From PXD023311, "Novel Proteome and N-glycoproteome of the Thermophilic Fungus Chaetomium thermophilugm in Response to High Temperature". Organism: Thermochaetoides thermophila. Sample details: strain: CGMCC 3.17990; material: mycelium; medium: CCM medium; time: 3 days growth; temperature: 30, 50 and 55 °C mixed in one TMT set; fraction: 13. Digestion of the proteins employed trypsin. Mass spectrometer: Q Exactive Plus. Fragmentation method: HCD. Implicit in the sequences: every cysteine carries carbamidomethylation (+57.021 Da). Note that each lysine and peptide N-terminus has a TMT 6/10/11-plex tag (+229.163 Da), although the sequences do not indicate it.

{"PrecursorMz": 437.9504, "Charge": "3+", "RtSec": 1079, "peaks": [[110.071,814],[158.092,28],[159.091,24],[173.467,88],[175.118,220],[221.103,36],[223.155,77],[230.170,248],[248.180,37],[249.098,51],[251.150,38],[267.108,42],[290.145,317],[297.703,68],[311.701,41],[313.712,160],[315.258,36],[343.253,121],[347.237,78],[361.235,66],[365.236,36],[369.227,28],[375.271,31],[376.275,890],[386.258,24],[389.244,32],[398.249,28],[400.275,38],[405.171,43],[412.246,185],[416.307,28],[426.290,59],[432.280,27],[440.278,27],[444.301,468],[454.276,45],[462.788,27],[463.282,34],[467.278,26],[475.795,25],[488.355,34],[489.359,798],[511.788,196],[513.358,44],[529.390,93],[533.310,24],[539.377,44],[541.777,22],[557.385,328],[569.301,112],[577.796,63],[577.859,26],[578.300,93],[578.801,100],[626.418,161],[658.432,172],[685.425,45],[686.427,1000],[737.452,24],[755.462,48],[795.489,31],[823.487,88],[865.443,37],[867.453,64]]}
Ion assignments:
imm(H)	110.071
internal-HI-CO	223.155
whole tag	230.170
internal-EH-H2O	249.098
internal-HI	251.150
internal-EH	267.108
y(3)^2+	313.712
a(1)	315.258
b(1)	343.253
y(4)-H2O^2+	369.227
y(1)	376.275
b(5)^2+	412.246
a(2)	416.307
b(2)-H2O	426.290
prec-NH3^3+	432.280
b(2)	444.301
y(2)	489.359
a(3)	529.390
b(3)-H2O	539.377
b(3)	557.385
y(3)	626.418
a(4)	658.432
b(4)	686.427
y(4)-H2O	737.452
y(4)	755.462
a(5)	795.489
b(5)	823.487
Best candidate: LTIEHIK
Assignment confidence: high
Calculated monoisotopic mass: 1310.8328 Da
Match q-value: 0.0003
From protein: non-specific serine/threonine protein kinase (CTHT_0007310, G0RYN4)
Residues: 564-570
Taxon: Chaetomium thermophilum
Precursor neutral mass: 1310.829 Da
Order not shown by the fragments: none